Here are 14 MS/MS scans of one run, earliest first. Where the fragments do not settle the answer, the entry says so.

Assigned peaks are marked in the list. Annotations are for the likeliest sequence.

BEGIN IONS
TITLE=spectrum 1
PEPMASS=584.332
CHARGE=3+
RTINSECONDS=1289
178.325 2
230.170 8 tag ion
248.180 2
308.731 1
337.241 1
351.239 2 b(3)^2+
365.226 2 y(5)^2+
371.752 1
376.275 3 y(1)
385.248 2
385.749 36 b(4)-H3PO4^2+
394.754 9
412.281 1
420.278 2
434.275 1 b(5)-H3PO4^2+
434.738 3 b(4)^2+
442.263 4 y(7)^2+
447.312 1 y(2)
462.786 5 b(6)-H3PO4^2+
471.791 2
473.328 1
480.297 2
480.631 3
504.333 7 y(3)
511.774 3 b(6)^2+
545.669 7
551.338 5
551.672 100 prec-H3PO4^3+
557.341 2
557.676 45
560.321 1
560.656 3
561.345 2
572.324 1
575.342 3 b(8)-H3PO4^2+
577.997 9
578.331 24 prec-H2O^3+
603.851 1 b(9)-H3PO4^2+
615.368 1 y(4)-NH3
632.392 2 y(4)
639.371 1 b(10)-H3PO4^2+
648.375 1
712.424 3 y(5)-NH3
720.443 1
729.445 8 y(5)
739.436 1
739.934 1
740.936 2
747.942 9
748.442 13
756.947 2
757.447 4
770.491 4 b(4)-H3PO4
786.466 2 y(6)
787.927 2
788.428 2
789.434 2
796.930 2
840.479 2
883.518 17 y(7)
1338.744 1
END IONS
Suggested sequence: [TMT6plex]-GK[TMT6plex]GS[Phospho]PGPQGAK[TMT6plex] - 0.99
Theoretical neutral mass: 1749.9747 Da; Backbone bonds with an ion: 8 of 10; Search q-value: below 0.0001; Protein match: Treacle protein (Tcof1, O08784); Species: Mus musculus; Stretches of unproven order: G1-G3

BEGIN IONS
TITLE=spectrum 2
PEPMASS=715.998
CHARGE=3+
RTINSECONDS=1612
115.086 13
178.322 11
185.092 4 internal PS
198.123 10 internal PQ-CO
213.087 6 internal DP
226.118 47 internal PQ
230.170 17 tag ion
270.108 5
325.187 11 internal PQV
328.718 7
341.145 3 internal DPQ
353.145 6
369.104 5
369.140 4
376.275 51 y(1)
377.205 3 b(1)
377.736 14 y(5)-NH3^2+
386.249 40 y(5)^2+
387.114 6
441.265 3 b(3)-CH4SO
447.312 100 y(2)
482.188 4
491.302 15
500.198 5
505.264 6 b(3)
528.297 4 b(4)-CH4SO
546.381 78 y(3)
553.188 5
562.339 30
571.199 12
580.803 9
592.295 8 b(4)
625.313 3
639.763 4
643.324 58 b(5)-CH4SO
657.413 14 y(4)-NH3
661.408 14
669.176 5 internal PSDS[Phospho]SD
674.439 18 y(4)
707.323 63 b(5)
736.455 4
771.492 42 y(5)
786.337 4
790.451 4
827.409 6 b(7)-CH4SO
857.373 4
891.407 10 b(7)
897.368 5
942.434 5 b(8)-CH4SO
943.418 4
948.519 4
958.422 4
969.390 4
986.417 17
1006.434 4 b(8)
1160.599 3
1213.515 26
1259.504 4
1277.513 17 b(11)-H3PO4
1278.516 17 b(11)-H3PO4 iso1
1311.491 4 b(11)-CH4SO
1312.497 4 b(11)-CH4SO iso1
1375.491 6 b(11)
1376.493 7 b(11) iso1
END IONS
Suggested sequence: [TMT6plex]-M[Oxidation]GASDPSDS[Phospho]SDPQVAK[TMT6plex] - 0.75; alternatively [TMT6plex]-M[Oxidation]GASDPSDSS[Phospho]DPQVAK[TMT6plex] - 0.25
Protein match: Titin (Ttn, A2ASS6); Species: Mus musculus

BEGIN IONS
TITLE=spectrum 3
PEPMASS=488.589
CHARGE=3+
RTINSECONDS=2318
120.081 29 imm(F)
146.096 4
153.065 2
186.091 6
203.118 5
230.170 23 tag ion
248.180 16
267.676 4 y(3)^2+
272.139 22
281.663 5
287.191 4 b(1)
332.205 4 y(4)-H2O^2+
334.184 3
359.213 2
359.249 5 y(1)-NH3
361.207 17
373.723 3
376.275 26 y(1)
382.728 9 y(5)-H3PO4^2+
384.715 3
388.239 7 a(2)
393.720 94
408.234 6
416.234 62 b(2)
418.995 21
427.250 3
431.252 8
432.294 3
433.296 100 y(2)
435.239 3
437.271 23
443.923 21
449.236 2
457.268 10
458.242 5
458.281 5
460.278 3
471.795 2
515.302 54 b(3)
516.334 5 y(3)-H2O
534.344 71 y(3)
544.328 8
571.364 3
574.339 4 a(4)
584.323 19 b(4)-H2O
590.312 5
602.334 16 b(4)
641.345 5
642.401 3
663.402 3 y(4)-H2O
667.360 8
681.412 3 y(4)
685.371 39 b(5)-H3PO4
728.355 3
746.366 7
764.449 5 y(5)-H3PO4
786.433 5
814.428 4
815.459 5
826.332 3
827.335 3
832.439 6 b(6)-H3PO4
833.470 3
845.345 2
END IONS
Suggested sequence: [TMT6plex]-GEVST[Phospho]FTGK[TMT6plex] - 0.95
Theoretical neutral mass: 1462.7475 Da; Backbone bonds with an ion: 8 of 8; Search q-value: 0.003; Protein match: Malectin (Mlec, Q6ZQI3); Species: Mus musculus; Stretches of unproven order: none

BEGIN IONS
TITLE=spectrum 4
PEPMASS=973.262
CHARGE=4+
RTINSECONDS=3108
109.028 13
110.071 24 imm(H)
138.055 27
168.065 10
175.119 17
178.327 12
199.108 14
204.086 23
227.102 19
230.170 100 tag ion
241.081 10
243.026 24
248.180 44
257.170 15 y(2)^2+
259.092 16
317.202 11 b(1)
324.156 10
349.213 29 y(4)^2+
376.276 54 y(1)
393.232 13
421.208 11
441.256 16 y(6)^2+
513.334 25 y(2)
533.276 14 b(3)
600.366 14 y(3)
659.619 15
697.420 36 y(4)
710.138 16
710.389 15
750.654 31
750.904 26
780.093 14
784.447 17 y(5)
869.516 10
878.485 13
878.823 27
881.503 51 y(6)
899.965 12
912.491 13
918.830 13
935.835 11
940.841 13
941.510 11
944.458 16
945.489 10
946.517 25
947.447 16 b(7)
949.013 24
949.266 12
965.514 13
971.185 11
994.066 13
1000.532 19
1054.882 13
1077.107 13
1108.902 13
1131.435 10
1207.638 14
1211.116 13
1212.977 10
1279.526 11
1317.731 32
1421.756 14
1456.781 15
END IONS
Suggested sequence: [TMT6plex]-SSELEGDT[Phospho]ITLK[TMT6plex]PRPSADLTNSSAPSPSHK[TMT6plex] - 0.25; alternatively [TMT6plex]-SSELEGDTITLK[TMT6plex]PRPS[Phospho]ADLTNSSAPSPSHK[TMT6plex] - 0.20; alternatively [TMT6plex]-SSELEGDTIT[Phospho]LK[TMT6plex]PRPSADLTNSSAPSPSHK[TMT6plex] - 0.15; alternatively [TMT6plex]-SSELEGDTITLK[TMT6plex]PRPSADLTNSS[Phospho]APSPSHK[TMT6plex] - 0.10

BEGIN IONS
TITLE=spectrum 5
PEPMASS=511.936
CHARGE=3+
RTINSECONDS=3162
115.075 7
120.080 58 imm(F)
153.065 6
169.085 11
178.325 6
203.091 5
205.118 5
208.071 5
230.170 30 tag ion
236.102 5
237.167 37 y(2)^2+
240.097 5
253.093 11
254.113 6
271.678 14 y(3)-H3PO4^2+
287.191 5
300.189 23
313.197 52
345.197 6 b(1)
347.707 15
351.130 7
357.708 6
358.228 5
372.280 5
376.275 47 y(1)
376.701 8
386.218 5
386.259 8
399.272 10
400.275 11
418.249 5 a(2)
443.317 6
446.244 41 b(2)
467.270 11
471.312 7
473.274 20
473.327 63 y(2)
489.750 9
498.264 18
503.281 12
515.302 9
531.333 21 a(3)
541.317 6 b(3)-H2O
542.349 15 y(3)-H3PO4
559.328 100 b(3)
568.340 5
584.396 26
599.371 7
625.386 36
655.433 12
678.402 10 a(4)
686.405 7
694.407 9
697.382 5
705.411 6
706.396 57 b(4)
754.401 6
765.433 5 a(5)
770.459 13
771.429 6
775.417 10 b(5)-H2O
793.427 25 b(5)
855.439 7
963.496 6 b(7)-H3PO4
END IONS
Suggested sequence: [TMT6plex]-DTIFSTS[Phospho]PK[TMT6plex] - 0.99
Theoretical neutral mass: 1532.7893 Da; Backbone bonds with an ion: 7 of 8; Protein match: Ubiquitin carboxyl-terminal hydrolase 36 (Usp36, B1AQJ2); Species: Mus musculus; Stretches of unproven order: T6-S7

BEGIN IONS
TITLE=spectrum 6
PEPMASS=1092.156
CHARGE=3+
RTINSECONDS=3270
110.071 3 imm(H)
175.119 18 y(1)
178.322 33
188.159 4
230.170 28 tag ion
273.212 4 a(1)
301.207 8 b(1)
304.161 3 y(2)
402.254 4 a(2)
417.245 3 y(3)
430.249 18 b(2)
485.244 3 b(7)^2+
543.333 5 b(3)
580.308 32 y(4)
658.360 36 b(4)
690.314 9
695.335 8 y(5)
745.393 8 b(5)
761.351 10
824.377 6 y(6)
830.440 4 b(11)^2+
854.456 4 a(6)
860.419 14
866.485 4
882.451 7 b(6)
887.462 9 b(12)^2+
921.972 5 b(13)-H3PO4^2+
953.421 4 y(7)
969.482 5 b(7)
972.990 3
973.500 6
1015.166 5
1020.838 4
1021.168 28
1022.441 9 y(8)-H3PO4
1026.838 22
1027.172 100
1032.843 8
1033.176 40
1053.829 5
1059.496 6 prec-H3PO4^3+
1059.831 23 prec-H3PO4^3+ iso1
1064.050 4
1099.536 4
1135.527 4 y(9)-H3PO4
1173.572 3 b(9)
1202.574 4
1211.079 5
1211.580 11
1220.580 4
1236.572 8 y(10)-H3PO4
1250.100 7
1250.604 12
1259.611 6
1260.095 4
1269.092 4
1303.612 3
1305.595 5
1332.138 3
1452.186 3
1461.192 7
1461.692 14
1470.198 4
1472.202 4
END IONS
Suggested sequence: [TMT6plex]-AEIDSHSFGEK[TMT6plex]NS[Phospho]TLS[Phospho]EEDYIER - 0.98
Theoretical neutral mass: 3273.4522 Da; Backbone bonds with an ion: 17 of 22; Protein match: BCL2/adenovirus E1B 19 kDa protein-interacting protein 3 (Bnip3, O55003); Species: Mus musculus; Stretches of unproven order: F8-G9, E10-K11, S13-S16

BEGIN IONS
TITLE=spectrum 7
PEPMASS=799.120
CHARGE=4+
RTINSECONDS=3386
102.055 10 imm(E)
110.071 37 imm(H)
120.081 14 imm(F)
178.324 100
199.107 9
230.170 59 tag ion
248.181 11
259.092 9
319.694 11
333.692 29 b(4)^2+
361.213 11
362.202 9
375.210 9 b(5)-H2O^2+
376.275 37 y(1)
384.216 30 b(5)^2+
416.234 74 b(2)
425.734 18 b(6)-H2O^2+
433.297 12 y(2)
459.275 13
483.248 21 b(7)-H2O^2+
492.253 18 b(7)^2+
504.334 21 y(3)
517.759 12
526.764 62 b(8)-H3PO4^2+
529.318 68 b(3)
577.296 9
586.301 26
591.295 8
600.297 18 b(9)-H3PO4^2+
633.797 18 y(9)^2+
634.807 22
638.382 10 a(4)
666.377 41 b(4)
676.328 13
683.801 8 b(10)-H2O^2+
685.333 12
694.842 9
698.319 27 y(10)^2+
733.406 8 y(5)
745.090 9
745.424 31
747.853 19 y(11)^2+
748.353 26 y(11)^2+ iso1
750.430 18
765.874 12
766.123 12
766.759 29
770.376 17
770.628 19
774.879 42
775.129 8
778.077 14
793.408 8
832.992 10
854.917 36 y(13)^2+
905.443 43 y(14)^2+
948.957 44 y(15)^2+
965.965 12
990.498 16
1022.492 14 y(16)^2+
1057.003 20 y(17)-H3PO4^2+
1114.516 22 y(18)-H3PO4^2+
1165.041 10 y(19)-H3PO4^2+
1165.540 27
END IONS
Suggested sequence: [TMT6plex]-ADIHTTDS[Phospho]FSTLTVENC[Methylthio]NRNDAGK[TMT6plex] - 0.70; alternatively [TMT6plex]-ADIHTT[Phospho]DSFSTLTVENC[Methylthio]NRNDAGK[TMT6plex] - 0.20; alternatively [TMT6plex]-ADIHT[Phospho]TDSFSTLTVENC[Methylthio]NRNDAGK[TMT6plex] - 0.05
Protein match: Titin (Ttn, A2ASS6); Species: Mus musculus

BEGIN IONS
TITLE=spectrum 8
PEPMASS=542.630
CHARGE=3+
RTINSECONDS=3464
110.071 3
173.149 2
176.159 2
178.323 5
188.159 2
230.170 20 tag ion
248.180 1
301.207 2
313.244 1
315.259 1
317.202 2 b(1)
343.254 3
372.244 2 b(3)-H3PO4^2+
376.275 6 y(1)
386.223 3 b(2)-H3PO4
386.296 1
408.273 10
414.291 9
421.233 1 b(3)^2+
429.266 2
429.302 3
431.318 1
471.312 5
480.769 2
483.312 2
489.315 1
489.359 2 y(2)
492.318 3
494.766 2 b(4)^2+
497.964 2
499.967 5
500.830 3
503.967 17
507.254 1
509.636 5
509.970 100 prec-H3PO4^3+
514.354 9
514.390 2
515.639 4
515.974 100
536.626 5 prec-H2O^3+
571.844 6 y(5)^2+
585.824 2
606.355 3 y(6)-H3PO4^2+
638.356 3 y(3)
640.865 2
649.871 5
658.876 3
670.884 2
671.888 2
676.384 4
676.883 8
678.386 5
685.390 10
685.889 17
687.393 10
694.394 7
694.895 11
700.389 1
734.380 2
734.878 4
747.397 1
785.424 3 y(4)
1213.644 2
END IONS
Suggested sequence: [TMT6plex]-SS[Phospho]K[TMT6plex]FC[Methylthio]LK[TMT6plex] - 0.99
Theoretical neutral mass: 1624.8691 Da; Backbone bonds with an ion: 6 of 6; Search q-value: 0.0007; Protein match: Beta-2 adrenergic receptor (Adrb2, P18762); Species: Mus musculus; Stretches of unproven order: none

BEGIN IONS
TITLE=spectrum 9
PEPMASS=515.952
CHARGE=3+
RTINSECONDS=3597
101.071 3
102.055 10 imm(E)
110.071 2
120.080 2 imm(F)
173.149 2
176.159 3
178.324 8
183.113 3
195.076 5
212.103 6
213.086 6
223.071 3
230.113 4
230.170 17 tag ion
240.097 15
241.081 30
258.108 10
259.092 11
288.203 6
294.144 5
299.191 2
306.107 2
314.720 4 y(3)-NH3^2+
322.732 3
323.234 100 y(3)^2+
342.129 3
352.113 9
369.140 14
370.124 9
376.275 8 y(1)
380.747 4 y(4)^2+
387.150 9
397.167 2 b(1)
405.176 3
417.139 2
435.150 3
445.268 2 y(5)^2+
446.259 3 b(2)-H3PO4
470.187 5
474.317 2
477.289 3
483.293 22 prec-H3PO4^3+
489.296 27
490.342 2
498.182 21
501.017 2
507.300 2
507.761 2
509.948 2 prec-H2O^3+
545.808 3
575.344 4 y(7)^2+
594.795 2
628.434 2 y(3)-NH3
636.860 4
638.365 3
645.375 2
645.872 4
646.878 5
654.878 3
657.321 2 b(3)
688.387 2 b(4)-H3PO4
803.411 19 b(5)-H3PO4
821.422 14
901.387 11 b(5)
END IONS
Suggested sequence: [TMT6plex]-S[Phospho]FLEDIRK[TMT6plex] - 0.99
Theoretical neutral mass: 1544.8369 Da; Backbone bonds with an ion: 5 of 7; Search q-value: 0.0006; Protein match: 6-phosphogluconate dehydrogenase, decarboxylating (Pgd, Q9DCD0); Species: Mus musculus; Stretches of unproven order: F2-L3, I6-R7

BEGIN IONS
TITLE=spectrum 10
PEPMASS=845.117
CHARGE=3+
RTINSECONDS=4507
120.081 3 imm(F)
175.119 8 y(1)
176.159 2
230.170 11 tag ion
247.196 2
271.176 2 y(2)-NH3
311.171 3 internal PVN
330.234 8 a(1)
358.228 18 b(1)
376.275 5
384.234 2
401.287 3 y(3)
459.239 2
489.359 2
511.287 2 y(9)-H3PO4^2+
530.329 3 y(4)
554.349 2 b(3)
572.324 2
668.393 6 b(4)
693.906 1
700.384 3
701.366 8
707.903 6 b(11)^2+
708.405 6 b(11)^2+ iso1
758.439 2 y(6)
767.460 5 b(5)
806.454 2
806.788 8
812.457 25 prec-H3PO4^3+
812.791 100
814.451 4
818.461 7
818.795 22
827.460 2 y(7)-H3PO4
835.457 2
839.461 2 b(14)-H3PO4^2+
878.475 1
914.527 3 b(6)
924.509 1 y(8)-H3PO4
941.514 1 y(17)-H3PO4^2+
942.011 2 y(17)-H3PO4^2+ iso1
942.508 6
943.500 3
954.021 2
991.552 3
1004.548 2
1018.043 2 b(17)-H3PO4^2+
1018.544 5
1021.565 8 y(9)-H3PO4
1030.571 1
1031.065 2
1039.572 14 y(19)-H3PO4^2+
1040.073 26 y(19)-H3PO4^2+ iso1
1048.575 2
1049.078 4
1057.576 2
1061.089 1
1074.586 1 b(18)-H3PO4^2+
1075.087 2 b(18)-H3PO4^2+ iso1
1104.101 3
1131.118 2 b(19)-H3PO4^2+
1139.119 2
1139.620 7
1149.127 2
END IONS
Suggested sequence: [TMT6plex]-QPVNVFLSSGRPPS[Phospho]VEELLR - 0.98
Theoretical neutral mass: 2532.3304 Da; Backbone bonds with an ion: 10 of 19; Protein match: NHS-like protein 2 (Nhsl2, B1AXH1); Species: Mus musculus; Stretches of unproven order: P2-V3, L7-R11, P12-S14, V15-E16

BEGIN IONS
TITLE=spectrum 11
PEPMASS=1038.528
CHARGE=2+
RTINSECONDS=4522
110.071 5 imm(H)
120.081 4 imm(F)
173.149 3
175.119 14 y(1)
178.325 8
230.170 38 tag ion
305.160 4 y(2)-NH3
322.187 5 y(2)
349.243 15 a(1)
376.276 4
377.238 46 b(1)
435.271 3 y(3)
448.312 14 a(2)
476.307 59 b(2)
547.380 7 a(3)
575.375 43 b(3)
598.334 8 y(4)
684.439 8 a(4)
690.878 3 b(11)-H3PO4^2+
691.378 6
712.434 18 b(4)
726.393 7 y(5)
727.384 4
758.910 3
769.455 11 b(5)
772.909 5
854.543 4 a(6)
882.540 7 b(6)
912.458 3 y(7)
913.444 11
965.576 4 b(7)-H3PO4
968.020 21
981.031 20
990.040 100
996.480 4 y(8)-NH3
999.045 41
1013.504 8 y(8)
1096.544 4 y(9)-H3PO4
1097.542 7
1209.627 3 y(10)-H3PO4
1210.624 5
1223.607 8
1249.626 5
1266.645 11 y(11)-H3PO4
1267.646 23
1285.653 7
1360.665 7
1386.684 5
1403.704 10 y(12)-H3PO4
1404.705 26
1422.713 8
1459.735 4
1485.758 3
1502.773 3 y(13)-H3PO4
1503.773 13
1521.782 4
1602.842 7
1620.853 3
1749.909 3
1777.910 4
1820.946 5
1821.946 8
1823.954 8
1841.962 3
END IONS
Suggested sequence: [TMT6plex]-FVVHGLT[Phospho]TGEQYIFR - 0.99
Theoretical neutral mass: 2075.0444 Da; Backbone bonds with an ion: 13 of 14; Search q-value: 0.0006; Protein match: Myomesin 2 (Myom2, Q14BI5); Species: Mus musculus; Stretches of unproven order: G9-E10

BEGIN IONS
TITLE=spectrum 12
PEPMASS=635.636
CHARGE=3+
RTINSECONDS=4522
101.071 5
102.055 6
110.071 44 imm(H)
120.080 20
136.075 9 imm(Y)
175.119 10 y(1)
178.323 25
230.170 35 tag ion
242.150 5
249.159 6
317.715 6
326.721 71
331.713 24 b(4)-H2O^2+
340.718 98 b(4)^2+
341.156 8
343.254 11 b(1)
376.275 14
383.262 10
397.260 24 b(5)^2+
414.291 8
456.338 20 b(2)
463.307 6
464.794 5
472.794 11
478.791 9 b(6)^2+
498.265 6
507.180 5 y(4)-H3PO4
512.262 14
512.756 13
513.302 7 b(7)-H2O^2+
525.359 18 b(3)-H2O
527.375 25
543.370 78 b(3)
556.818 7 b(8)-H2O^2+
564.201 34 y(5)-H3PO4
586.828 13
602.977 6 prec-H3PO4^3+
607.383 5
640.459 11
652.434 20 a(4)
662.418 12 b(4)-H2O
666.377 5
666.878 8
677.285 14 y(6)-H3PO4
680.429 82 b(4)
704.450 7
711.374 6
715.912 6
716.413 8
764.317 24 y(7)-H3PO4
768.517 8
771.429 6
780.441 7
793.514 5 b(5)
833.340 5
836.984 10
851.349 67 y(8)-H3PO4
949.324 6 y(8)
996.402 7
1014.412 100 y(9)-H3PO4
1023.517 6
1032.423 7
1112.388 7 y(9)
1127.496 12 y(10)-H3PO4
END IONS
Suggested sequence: [TMT6plex]-ILSHIYSSLGC[Methylthio]NS[Phospho]R - 0.99
Theoretical neutral mass: 1903.8888 Da; Backbone bonds with an ion: 7 of 13; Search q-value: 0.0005; Protein match: Phosphorylase b kinase regulatory subunit alpha, skeletal muscle isoform (Phka1, P18826); Species: Mus musculus; Stretches of unproven order: S7-S13

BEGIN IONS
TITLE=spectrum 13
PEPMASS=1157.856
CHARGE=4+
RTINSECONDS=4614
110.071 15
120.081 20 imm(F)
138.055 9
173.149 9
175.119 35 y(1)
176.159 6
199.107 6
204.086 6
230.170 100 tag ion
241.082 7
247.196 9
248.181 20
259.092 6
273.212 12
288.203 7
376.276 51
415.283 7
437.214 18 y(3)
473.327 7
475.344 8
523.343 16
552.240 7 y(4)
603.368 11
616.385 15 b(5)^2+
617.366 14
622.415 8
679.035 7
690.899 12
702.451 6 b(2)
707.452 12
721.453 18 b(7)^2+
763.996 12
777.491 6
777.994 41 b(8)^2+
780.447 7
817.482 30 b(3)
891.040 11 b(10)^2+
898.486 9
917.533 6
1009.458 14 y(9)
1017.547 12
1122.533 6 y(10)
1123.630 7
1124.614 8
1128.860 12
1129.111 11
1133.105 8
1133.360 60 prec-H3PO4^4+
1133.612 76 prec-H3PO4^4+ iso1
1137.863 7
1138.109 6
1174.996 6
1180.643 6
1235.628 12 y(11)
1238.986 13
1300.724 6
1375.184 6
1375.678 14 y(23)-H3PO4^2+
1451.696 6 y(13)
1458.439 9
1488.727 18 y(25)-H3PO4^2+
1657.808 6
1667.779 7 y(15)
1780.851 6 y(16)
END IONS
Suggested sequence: [TMT6plex]-DK[TMT6plex]DGK[TMT6plex]PLLPEPEETSK[TMT6plex]S[Phospho]LSESELIGELSADFDR - 0.45; alternatively [TMT6plex]-DK[TMT6plex]DGK[TMT6plex]PLLPEPEETS[Phospho]K[TMT6plex]SLSESELIGELSADFDR - 0.30; alternatively [TMT6plex]-DK[TMT6plex]DGK[TMT6plex]PLLPEPEET[Phospho]SK[TMT6plex]SLSESELIGELSADFDR - 0.15
Protein match: Calpastatin (Cast, P51125); Species: Mus musculus

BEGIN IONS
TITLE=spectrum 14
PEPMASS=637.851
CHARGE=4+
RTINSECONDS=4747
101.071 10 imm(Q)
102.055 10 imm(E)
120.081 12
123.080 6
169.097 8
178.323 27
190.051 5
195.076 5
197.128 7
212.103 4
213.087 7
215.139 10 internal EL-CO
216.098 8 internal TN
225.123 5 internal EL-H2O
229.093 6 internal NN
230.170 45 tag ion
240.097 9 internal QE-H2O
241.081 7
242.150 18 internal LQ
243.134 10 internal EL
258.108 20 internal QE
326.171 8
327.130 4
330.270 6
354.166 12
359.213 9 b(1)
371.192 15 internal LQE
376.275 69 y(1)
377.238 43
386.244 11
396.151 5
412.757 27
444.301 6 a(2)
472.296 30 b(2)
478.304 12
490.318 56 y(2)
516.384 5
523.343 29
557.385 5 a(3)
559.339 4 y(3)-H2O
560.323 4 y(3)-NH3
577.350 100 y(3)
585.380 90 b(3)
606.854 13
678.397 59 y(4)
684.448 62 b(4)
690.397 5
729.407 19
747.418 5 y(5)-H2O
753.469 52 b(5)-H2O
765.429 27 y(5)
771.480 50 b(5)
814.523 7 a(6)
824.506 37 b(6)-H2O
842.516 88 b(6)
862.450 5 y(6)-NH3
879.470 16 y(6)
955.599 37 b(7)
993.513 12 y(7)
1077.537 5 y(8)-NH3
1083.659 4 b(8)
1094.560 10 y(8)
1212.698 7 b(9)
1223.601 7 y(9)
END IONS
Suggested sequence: [TMT6plex]-ELLVSALQELETNNSTSNK[TMT6plex] - 0.99
Theoretical neutral mass: 2547.3798 Da; Backbone bonds with an ion: 18 of 18; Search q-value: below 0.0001; Stretches of unproven order: none

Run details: Species sampled: Mus musculus. The study asks how the natural compound Corylin delays aging in mice, using proteome, phosphoproteome and lysine acetylome profiling of quadriceps, kidney and liver from male and female mice. Young, aged, and aged Corylin-treated mice are compared, with samples multiplexed by TMT 10-plex labeling alongside a pooled reference channel. These runs are the phosphoproteome part. Sample conditions: strain: C57BL/6J; material: quadriceps muscle; extract: TiO2 phosphopeptide enrichment (acetyl-lysine flow-through); sex: female; mixed groups: young, aged, aged + Corylin, pooled reference. Proteolytic enzyme: trypsin. Tandem mass spectra were obtained on Orbitrap Fusion Lumos.